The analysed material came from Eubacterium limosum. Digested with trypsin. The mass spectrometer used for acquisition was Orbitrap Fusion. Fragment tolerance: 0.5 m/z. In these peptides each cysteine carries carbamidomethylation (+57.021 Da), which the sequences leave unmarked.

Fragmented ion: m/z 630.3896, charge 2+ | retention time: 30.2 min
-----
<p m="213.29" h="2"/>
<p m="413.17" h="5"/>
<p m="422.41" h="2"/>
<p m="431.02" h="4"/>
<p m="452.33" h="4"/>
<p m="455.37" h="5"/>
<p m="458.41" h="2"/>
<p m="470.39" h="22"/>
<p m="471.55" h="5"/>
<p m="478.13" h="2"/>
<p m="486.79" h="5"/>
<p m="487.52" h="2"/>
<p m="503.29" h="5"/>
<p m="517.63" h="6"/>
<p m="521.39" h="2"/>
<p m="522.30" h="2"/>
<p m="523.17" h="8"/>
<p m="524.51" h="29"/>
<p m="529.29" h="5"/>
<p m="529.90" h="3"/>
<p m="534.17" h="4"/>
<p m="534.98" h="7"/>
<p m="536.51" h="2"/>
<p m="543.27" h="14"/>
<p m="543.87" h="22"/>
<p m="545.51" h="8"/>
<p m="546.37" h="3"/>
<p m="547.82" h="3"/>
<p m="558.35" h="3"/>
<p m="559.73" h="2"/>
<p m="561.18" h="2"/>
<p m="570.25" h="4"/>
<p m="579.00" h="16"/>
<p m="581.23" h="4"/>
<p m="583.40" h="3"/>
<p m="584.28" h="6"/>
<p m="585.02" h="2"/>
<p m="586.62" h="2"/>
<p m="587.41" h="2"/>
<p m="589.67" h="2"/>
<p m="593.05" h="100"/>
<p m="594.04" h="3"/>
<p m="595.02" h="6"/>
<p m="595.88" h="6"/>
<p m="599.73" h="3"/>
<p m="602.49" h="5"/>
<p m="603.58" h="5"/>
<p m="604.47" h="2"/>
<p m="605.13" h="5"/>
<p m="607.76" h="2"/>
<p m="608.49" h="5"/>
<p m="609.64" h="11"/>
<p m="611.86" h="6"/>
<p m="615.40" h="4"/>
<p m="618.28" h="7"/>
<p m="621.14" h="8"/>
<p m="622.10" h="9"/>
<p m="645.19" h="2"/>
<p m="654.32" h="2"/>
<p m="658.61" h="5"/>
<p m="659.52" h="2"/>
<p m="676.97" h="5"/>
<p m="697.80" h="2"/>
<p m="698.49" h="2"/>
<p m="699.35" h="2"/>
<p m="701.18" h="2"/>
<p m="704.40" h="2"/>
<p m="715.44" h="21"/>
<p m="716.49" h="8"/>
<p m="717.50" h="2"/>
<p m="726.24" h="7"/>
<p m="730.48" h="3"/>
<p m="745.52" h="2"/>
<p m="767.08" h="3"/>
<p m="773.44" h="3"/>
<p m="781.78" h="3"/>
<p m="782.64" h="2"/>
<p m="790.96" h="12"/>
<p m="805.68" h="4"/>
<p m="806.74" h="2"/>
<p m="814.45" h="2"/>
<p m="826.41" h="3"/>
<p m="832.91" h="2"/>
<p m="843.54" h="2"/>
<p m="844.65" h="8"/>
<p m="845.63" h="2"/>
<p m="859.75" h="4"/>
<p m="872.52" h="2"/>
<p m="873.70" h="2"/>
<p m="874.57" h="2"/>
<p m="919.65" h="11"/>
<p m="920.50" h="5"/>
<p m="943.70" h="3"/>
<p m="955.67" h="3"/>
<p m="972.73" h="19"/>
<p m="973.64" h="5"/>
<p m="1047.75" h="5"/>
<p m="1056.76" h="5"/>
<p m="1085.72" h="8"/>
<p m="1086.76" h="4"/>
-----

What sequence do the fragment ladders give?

For precursor m/z 630.3896 and charge 2+: neutral mass 1258.765 Da.

y ions read from the C-terminal end; the starting point is water plus a proton (19.018):
y? 545.51: +526.49 = a gap, left open
y? 658.61: +113.10 = L/I
y? 805.68: +147.07 = F
y? 919.65: +113.97 = N
y? 1047.75: +128.10 = K/Q
From the last y ion up to MH+: 212.02 = a gap that could be D + P, or L/I + V

b series, N-terminal residue first, counted from a proton (1.007):
b? 455.37: +454.36 = a gap, left open
b? 602.49: +147.12 = F
b? 715.44: +112.95 = L/I
b? 843.54: +128.10 = K/Q
b? 972.73: +129.19 = E
b? 1085.72: +112.99 = L/I
The last b ion falls 156.04 short of MH+ minus water, which corresponds to a gap that could be R, or G + V

The steps fix <gap 212.02>(K/Q)NFL(K/Q)EL<gap 156.04>, where a mass stands for residues that they leave open. Read L as L or I.

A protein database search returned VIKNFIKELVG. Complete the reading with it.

212.02 = VI (calculated 212.152)
156.04 = VG (calculated 156.090)
Total: 1258.765 Da calculated, 1258.765 Da from the precursor.

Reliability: firm, 99%
Interpreted peaks:
m/z 455.37: b4
m/z 524.51: y9++
m/z 545.51: y5
m/z 546.37: y5 isotope
m/z 593.05: b10++
m/z 602.49: b5
m/z 658.61: y6
m/z 659.52: y6 isotope
m/z 698.49: b6-NH3
m/z 715.44: b6
m/z 716.49: b6 isotope
m/z 805.68: y7
m/z 806.74: y7 isotope
m/z 843.54: b7
m/z 919.65: y8
m/z 920.50: y8 isotope
m/z 955.67: b8-NH3
m/z 972.73: b8
m/z 973.64: b8 isotope
m/z 1047.75: y9
m/z 1085.72: b9
m/z 1086.76: b9 isotope